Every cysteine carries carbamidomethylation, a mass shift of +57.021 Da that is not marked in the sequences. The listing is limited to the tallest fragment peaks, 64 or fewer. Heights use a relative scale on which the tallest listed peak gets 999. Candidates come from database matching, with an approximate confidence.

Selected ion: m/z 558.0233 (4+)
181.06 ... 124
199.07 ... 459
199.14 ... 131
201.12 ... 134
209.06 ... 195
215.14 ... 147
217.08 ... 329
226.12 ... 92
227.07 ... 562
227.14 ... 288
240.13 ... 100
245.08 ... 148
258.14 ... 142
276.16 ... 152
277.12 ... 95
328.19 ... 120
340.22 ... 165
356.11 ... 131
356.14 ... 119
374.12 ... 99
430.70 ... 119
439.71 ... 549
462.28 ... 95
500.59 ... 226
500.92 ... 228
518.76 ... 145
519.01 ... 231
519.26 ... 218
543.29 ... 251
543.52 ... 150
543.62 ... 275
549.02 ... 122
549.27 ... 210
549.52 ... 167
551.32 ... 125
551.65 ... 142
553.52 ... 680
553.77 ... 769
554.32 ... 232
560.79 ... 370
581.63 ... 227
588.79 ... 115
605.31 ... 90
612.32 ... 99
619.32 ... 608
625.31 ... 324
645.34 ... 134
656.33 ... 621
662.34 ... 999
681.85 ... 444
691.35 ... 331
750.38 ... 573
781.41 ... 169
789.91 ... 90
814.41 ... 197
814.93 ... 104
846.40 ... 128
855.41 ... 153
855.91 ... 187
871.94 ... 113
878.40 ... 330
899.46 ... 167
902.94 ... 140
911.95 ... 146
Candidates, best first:
  [Acetyl]-DSELDKHLESRVEEIMEK, probability 99%
PTMs: acetylation on the N-terminus
Elemental formula: C93H153N25O36S
Calculated monoisotopic mass: 2228.0631 Da
Precursor mass error: +0.5 ppm
Matched intensity: 60%
Organism: Homo sapiens
Neutral mass: 2228.064 Da
Order not fixed by the main ion series: S10-E14, E17-K18
Annotation: 662.34 is y16(3+), 553.77 is precursor-17(4+), 553.52 is precursor-18(4+), 619.32 is y15(3+), 750.38 is y12(2+), 227.07 is b2-18, 681.85 is y11(2+), 560.79 is y9(2+), 691.35 is y17(3+), 217.08 is a2, 625.31 is y10(2+), 543.62 is y13(3+) iso1, 543.29 is y13(3+), 519.01 is y17(4+) iso1, 500.92 is y12(3+) iso1, 581.63 is y14(3+), 500.59 is y12(3+), 519.26 is y17(4+) iso2, 855.91 is b14(2+) iso1, 855.41 is b14(2+), 276.16 is y2, 245.08 is b2, 911.95 is b15(2+), 518.76 is y17(4+), 258.14 is y2-18, 902.94 is b15-18(2+), 356.11 is b3-18, 846.40 is b14-18(2+), 871.94 is y14(2+), 374.12 is b3

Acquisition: The sample is from Homo sapiens. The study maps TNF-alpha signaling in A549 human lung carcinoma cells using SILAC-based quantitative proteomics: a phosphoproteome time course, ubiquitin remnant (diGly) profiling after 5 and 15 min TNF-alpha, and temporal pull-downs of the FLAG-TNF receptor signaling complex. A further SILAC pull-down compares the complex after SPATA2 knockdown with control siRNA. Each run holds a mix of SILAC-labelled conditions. The sample: strain: A549; material: cells; treatment: TNF-alpha; extract: FLAG-TNF receptor complex pull-down, in-gel digestion; method: SILAC labelling; fraction: 6. Proteins were digested with trypsin. The fragmentation method was HCD.